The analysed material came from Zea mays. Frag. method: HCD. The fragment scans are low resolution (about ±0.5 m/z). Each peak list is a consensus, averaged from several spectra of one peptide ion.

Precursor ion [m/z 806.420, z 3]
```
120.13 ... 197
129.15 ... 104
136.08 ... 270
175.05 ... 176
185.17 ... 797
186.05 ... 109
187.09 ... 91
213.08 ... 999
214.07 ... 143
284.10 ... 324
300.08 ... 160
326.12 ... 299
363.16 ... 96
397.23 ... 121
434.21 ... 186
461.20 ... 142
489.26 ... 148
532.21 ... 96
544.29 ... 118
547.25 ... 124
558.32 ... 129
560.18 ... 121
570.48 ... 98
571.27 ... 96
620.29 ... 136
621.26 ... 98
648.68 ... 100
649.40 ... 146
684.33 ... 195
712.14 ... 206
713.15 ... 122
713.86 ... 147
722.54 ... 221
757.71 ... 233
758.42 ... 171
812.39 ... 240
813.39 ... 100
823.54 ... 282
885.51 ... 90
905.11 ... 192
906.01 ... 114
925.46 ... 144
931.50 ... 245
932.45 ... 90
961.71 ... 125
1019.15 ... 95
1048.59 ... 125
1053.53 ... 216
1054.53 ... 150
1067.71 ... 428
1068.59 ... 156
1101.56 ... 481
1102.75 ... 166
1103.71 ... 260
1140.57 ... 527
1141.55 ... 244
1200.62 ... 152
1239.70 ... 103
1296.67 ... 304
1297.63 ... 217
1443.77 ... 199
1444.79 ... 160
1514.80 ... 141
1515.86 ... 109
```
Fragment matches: [(175.05, "y1 +R"), (363.16, "y3 +GM"), (434.21, "y4 +A"), (547.25, "y5 +L"), (684.33, "y6 +H"), (812.39, "y7 +Q"), (925.46, "y8 +I"), (1053.53, "y10 +GA"), (1140.57, "y11 +S"), (1239.70, "y12 +V"), (620.29, "y12 2+"), (1296.67, "y13 +G"), (648.68, "y13 2+"), (1443.77, "y14 +F"), (722.54, "y14 2+"), (1514.80, "y15 +A"), (823.54, "y16 2+ +M"), (905.11, "y17 2+ +Y"), (961.71, "y18 2+ +L"), (1067.71, "y20 2+ +PD"), (712.14, "y20 3+"), (213.08, "b2 +IV"), (284.10, "b3 +A"), (885.51, "b8-H2O"), (185.17, "a2"), (1019.15, "y19 2+ or b20-H2O 2+"), (120.13, "imm F"), (136.08, "imm Y"), (813.39, "y7 M+1"), (1054.53, "y10 M+1"), (1141.55, "y11 M+1"), (1297.63, "y13 M+1"), (1444.79, "y14 M+1"), (1515.86, "y15 M+1")]
Putative peptide: IVAPDLYMAFGVSGAIQHLAGMR (prob. 99%)
Modified residues: none
Residues whose order the peaks leave open: I1-V2, P4-D5, G14-A15, G21-M22